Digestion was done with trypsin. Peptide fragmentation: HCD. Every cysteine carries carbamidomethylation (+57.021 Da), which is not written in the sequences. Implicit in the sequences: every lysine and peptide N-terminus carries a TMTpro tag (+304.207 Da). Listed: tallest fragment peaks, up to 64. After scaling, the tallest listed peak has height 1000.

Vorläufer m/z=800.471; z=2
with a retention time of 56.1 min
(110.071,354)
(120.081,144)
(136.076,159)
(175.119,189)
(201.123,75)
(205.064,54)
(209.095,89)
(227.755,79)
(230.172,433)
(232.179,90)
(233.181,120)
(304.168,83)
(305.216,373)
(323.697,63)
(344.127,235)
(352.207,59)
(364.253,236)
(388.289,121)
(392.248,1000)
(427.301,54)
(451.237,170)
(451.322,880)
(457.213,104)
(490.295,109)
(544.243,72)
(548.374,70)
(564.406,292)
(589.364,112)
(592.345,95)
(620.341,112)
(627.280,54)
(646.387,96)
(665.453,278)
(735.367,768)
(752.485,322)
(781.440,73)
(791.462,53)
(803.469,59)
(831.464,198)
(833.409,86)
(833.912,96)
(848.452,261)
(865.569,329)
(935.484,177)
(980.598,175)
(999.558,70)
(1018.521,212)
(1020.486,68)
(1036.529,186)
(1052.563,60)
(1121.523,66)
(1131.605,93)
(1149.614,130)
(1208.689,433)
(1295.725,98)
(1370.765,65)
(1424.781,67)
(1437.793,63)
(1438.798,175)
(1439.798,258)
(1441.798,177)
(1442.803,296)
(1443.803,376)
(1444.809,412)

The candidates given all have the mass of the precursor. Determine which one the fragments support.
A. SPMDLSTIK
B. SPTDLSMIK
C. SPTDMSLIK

A fits best.

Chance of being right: 99%
Assignments:
451.32  y1
564.41  y2
665.45  y3
752.49  y4
865.57  y5
980.60  y6
1208.69  y8
392.25  b1
620.34  b3
735.37  b4
848.45  b5
935.48  b6
1036.53  b7
1149.61  b8
1018.52  b7-18
1131.61  b8-18
364.25  a1
592.35  a3
791.46  parent-18^2
201.12  LS internal
344.13  PMD internal
457.21  PMDL internal
544.24  PMDLS internal
305.22  tag ion